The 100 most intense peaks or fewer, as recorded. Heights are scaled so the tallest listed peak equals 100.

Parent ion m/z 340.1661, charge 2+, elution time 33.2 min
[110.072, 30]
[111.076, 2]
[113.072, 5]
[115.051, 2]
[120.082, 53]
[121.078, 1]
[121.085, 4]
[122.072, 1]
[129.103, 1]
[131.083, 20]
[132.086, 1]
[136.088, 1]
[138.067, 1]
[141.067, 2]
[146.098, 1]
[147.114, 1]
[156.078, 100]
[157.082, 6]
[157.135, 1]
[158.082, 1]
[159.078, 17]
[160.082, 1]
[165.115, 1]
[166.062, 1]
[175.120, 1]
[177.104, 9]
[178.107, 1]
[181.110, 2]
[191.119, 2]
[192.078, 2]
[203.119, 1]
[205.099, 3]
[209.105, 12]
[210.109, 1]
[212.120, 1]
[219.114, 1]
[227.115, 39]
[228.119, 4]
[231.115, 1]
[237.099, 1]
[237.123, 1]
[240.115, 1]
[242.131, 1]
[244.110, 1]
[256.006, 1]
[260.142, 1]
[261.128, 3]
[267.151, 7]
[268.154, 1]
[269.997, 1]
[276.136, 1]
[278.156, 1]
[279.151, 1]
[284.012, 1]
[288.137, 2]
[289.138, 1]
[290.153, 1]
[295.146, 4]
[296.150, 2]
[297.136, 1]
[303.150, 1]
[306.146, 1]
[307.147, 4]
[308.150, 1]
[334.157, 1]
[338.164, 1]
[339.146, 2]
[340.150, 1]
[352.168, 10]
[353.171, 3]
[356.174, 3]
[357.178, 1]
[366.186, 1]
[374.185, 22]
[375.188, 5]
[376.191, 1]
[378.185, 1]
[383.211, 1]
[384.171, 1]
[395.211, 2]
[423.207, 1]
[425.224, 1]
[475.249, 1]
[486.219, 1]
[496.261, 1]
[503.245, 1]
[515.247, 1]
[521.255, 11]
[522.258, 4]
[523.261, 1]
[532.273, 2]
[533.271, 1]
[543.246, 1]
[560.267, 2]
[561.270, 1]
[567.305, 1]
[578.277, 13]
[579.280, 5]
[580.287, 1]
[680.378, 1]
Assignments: {"156.078": "y1 +H", "227.115": "y2 +A", "374.185": "y3 +F", "521.255": "y4 +F", "261.128": "y4(2+)", "578.277": "y5 +G", "159.078": "b2 +TG", "306.146": "b3 +F", "138.067": "y1-H2O", "209.105": "y2-H2O", "356.174": "y3-H2O", "503.245": "y4-H2O", "141.067": "b2-H2O", "288.137": "b3-H2O", "131.083": "a2", "278.156": "a3", "177.104": "GF-CO internal", "191.119": "FA-CO internal", "205.099": "GF internal", "219.114": "FA internal", "267.151": "FF-CO internal", "295.146": "FF internal", "352.168": "GFF internal", "366.186": "FFA internal", "423.207": "GFFA internal", "110.072": "imm H", "120.082": "imm F", "111.076": "imm H iso1", "121.085": "imm F iso1", "132.086": "a2 iso1", "157.082": "y1 iso1", "160.082": "b2 iso1", "178.107": "GF-CO internal iso1", "210.109": "y2-H2O iso1", "228.119": "y2 iso1", "268.154": "FF-CO internal iso1", "289.138": "b3-H2O iso1", "296.150": "FF internal iso1", "353.171": "GFF internal iso1", "357.178": "y3-H2O iso1", "375.188": "y3 iso1", "376.191": "y3 iso2", "522.258": "y4 iso1", "523.261": "y4 iso2", "579.280": "y5 iso1", "580.287": "y5 iso2"}
Assignment: TGFFAH
Match probability: 98%
Next best: none
PTMs: none
Monoisotopic mass: 678.3126 Da
Share of listed intensity explained: 90%
Protein: Tumor necrosis factor receptor superfamily member 6B (TNFRSF6B, O95407)
Position in protein: 117-122
Organism: Homo sapiens

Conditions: The origin of the sample is Homo sapiens. The peptide ions were fragmented by HCD.